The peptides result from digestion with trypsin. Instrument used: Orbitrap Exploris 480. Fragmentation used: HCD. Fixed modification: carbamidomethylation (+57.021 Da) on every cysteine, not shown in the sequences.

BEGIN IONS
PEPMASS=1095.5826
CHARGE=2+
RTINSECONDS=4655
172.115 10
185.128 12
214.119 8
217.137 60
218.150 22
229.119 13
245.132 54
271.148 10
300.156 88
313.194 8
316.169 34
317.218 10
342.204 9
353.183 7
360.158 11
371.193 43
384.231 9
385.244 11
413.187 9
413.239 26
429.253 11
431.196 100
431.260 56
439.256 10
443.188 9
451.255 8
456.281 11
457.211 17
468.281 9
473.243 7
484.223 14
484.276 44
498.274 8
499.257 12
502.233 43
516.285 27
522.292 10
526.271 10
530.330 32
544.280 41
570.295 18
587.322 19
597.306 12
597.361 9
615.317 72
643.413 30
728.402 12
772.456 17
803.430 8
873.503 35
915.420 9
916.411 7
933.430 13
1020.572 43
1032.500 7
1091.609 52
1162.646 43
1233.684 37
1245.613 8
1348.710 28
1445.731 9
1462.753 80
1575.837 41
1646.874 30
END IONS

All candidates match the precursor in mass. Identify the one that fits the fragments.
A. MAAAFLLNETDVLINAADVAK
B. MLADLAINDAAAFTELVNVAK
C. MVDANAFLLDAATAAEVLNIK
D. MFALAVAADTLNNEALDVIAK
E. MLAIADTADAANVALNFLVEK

Chosen: B (MLADLAINDAAAFTELVNVAK).

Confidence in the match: 0.99
Fragment assignments:
- int LA, 185.128
- int VN, 214.119
- a2, 217.137
- y2, 218.150
- int DL, 229.119
- b2, 245.132
- int LAD, 300.156
- b3, 316.169
- y3, 317.218
- int ELV, 342.204
- int ADLA, 371.193
- b4-H2O, 413.187
- int LADL, 413.239
- b4, 431.196
- y4, 431.260
- a5, 516.285
- b5-H2O, 526.271
- y5, 530.330
- b5, 544.280
- a6, 587.322
- b6-H2O, 597.306
- b6, 615.317
- y6, 643.413
- b7, 728.402
- y7, 772.456
- y8, 873.503
- y9, 1020.572
- y10, 1091.609
- y11, 1162.646
- y12, 1233.684
- y13, 1348.710
- y14-NH3, 1445.731
- y14, 1462.753
- y15, 1575.837
- y16, 1646.874